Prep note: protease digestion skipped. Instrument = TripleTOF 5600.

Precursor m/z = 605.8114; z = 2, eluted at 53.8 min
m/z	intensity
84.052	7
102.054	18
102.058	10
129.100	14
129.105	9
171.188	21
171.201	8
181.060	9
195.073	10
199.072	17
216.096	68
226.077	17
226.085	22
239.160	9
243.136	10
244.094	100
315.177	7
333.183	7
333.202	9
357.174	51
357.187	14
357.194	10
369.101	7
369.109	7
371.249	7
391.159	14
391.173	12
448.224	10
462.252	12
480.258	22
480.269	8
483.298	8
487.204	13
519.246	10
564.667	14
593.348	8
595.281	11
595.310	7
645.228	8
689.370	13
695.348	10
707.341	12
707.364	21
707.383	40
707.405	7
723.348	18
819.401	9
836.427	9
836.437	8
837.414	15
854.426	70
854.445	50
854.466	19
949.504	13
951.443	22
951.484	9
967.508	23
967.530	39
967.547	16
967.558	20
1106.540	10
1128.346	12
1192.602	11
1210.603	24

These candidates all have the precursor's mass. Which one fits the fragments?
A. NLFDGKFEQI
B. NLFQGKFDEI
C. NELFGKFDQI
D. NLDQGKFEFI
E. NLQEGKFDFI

C; NELFGKFDQI.

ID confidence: firm, 99%
Peaks accounted for: 102.054 imm. E, 216.096 a2, 226.085 b2-H2O, 243.136 y2-NH3, 244.094 b2, 357.174 b3, 391.159 internal FDQ, 480.258 internal FGKF, 689.370 b6, 707.364 y6, 819.401 b7-NH3, 836.427 b7, 837.414 y7-NH3, 854.445 y7, 949.504 y8-H2O, 951.443 b8, 967.530 y8, 1210.603 precursor